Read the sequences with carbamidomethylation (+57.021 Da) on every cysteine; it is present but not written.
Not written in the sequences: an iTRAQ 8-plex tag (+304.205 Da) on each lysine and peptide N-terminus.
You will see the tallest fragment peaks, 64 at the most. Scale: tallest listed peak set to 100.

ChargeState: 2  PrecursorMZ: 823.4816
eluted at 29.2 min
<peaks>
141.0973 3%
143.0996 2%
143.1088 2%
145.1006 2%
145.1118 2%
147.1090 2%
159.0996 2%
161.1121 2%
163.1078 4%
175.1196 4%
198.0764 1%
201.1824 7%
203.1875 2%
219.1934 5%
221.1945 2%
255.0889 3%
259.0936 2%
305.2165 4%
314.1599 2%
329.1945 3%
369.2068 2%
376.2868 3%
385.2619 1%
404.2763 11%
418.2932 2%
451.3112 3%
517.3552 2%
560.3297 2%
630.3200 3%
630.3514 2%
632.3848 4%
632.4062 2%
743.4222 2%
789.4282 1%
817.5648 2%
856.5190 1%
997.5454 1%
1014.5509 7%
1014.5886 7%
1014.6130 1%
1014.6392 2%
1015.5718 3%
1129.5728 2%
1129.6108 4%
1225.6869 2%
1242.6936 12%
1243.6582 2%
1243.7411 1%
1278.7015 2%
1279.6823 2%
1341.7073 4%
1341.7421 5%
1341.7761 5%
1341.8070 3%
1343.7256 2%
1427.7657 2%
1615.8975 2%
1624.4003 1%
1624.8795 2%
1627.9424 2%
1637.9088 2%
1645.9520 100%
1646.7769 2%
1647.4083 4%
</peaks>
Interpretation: VLN(+0.98)GTLLGGQNVR (99%)
Calculated monoisotopic mass: 1644.9466 Da; Cleavages seen: 6 of 12; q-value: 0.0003; Source protein: RRM domain-containing protein (Ahy_A01g000809, A0A445ELG4); Taxon: Arachis hypogaea; Residues the ladder does not order: G4-L6, G8-V12
Fragment annotation:
<peaks>
141.0973 3% <none>
143.0996 2% <none>
143.1088 2% <none>
145.1006 2% <none>
145.1118 2% <none>
147.1090 2% <none>
159.0996 2% <none>
161.1121 2% <none>
163.1078 4% <none>
175.1196 4% <y1>
198.0764 1% <none>
201.1824 7% <none>
203.1875 2% <none>
219.1934 5% <none>
221.1945 2% <none>
255.0889 3% <none>
259.0936 2% <none>
305.2165 4% <none>
314.1599 2% <none>
329.1945 3% <none>
369.2068 2% <none>
376.2868 3% <a1>
385.2619 1% <none>
404.2763 11% <b1>
418.2932 2% <none>
451.3112 3% <none>
517.3552 2% <b2>
560.3297 2% <none>
630.3200 3% <y6>
630.3514 2% <none>
632.3848 4% <b3>
632.4062 2% <none>
743.4222 2% <y7>
789.4282 1% <none>
817.5648 2% <none>
856.5190 1% <none>
997.5454 1% <y10-17>
1014.5509 7% <y10>
1014.5886 7% <none>
1014.6130 1% <none>
1014.6392 2% <none>
1015.5718 3% <none>
1129.5728 2% <none>
1129.6108 4% <y11>
1225.6869 2% <none>
1242.6936 12% <y12>
1243.6582 2% <none>
1243.7411 1% <none>
1278.7015 2% <none>
1279.6823 2% <none>
1341.7073 4% <none>
1341.7421 5% <none>
1341.7761 5% <none>
1341.8070 3% <none>
1343.7256 2% <none>
1427.7657 2% <none>
1615.8975 2% <none>
1624.4003 1% <none>
1624.8795 2% <none>
1627.9424 2% <none>
1637.9088 2% <none>
1645.9520 100% <none>
1646.7769 2% <none>
1647.4083 4% <none>
</peaks>

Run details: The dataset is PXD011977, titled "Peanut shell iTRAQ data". Sample: Arachis hypogaea. The sample: run type: fraction series; material: shell; extract: high-pH reversed-phase peptide fraction; itraq channels: mixed treatment conditions. The protein sample was treated with trypsin for digestion. The mass spectrometer was TripleTOF 5600.